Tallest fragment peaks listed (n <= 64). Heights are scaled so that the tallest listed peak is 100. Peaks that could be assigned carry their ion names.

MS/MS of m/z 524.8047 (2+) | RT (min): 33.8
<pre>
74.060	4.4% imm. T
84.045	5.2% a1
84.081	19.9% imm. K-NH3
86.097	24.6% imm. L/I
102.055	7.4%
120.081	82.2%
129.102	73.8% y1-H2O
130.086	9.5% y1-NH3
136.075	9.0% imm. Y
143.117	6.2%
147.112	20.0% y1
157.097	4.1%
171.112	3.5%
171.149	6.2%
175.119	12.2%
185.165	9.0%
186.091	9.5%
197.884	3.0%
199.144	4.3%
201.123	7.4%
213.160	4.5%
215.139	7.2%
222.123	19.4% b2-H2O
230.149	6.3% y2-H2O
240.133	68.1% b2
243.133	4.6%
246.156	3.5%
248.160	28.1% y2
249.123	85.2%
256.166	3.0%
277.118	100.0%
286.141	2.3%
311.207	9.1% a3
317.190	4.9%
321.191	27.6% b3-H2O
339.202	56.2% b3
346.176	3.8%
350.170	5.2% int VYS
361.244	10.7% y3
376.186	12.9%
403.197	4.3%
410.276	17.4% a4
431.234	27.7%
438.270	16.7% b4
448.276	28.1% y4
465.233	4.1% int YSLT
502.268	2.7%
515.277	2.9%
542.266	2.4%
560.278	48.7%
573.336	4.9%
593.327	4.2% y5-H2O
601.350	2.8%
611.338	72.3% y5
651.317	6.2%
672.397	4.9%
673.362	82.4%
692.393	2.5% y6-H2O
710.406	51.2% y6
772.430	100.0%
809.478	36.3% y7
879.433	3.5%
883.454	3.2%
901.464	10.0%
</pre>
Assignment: (-17.03)-QKVVYSLTK, confident, 99%
Mass error: -1.5 ppm; Share of listed intensity explained: 48%; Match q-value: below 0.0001; Species: Sordaria macrospora; Residues the ladder does not order: Q1-K2
Probably mixed in: FEVLENAAR [z=2] - y1 (175.119), y2 (246.156), b2 (277.118), y3 (317.190), b3 (376.186), y4 (431.234), y5 (560.278), y6 (673.362), y7 (772.430)

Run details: Taxon: Sordaria macrospora. Experimental condition: strain: R19027 (wild type); genotype: wild type; genome: PRJNA391581; material: mycelium; time: 7 days; medium: BMM liquid medium; method: trypsin digestion, pH 8. Proteins were cut into peptides with trypsin.